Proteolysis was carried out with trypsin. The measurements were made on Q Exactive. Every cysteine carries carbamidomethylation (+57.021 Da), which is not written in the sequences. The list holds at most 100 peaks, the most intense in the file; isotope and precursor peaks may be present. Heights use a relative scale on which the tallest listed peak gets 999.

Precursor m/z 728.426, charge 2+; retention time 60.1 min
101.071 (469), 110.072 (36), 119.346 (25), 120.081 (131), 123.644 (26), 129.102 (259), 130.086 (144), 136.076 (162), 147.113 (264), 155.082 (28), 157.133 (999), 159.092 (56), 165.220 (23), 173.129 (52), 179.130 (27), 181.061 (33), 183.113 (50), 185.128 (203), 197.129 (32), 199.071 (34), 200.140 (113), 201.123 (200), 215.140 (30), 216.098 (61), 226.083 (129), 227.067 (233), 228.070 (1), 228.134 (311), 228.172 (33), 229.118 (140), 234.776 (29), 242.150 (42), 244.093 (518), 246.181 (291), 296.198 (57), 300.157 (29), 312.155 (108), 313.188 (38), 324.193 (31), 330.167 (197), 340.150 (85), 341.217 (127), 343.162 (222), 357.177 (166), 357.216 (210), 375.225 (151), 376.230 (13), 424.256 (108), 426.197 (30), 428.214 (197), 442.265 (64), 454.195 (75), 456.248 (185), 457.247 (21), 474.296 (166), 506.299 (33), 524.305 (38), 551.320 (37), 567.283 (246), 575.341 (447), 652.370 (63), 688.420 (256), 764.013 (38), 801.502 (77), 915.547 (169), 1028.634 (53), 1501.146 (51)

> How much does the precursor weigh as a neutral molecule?
That works out to 1454.837 Da: (m/z − 1.00728) × 2.

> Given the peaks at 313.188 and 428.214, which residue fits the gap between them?
Gap of 115.026 observed, consistent with residue mass 115.027 for aspartate (D).

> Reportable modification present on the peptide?
No, there is none to report.

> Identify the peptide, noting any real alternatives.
{"AIQDINLITVEVK": "near certain, 99%"}

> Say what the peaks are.
147.11  y1
246.18  y2
375.23  y3
474.30  y4
575.34  y5
688.42  y6
801.50  y7
915.55  y8
1028.63  y9
185.13  b2
313.19  b3
428.21  b4
129.10  y1-H2O
130.09  y1-NH3
228.17  y2-H2O
357.22  y3-H2O
157.13  a2
173.13  int TV-CO
183.11  int TV-H2O
197.13  int IT-H2O
200.14  int IN-CO
201.12  int TV
215.14  int IT
216.10  int QD-CO
228.13  int IN
229.12  int DI
242.15  int IQ
244.09  int QD
312.16  int TVE-H2O
330.17  int TVE
341.22  int INL
343.16  int DIN
357.18  int IQD
442.27  int NLIT
456.25  int DINL
101.07  imm Q
376.23  y3 iso1
457.25  int DINL iso1

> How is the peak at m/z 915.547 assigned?
The peak at m/z 915.547 is y8: the last 8 residues (NLITVEVK), charge 1+.

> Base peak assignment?
The peak at m/z 157.133 belongs to a2, i.e. the first 2 residues (AI), charge 1+, minus CO.

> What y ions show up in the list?
y1, y2, y3, y4, y5, y6, y7, y8 and y9.